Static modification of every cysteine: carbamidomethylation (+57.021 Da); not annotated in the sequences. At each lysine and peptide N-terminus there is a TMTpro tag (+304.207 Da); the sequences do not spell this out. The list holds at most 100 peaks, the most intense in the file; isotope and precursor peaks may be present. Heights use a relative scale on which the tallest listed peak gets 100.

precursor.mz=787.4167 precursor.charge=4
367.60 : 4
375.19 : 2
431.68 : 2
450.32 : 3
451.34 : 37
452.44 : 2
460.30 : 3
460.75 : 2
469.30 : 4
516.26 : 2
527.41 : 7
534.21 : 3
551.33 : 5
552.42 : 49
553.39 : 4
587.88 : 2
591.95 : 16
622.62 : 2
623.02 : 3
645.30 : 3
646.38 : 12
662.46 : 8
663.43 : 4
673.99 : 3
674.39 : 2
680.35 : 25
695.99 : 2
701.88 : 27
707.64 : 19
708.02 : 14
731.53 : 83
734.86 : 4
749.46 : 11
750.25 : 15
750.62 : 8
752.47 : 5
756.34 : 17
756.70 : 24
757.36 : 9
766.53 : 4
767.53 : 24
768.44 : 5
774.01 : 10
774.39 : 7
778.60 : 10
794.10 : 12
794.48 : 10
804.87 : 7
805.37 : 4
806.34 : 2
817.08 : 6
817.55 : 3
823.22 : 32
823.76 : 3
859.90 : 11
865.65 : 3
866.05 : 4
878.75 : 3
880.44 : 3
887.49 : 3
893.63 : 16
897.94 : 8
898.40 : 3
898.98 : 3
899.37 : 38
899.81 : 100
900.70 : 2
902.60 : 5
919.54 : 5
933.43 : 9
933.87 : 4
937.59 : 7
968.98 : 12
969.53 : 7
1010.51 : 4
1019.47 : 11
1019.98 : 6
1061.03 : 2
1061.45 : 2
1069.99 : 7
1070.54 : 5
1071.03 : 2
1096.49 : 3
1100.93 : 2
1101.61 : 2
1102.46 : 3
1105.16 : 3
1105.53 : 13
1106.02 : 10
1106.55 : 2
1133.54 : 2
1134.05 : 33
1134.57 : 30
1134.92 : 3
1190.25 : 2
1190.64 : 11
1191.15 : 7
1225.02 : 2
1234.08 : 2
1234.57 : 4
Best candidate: TGRDGYVEPSEIGEAATTAGLSQTK
Confidence in the match: 99%
Could also be: n/a
Formula: C122[13C]14H222N32[15N]4O48
Share of listed intensity explained: 29%
Cleavages seen: 11 of 24
Source protein: DUF3052 domain-containing protein (KY5_2446c, A0A291Q7R5)
Species: Streptomyces formicae
Precursor neutral mass: 3145.638 Da
Stretches of unproven order: T1-E8, P9-E14, T18-A19
Annotation: y2 = 552.42 | y1 = 451.34 | b20^2+ = 1134.05 | y3 = 680.35 | y4 = 767.53 | b8^2+ = 591.95 | b19^2+ = 1105.53 | b16^2+ = 968.98 | b17^2+ = 1019.47 | y4-H2O = 749.46 | b21^2+ = 1190.64 | b15^2+ = 933.43 | y3-H2O = 662.46 | b14^2+ = 897.94 | y4 M+1 = 768.44 | y6-H2O = 919.54 | y2 M+1 = 553.39 | y5 = 880.44 | y1 M+1 = 452.44

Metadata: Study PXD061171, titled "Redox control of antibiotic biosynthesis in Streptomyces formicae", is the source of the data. The origin of the sample is Streptomyces formicae. Digest: trypsin. Instrument: Orbitrap Eclipse; fragmentation: CID. Fragment m/z values are accurate only to about 0.5.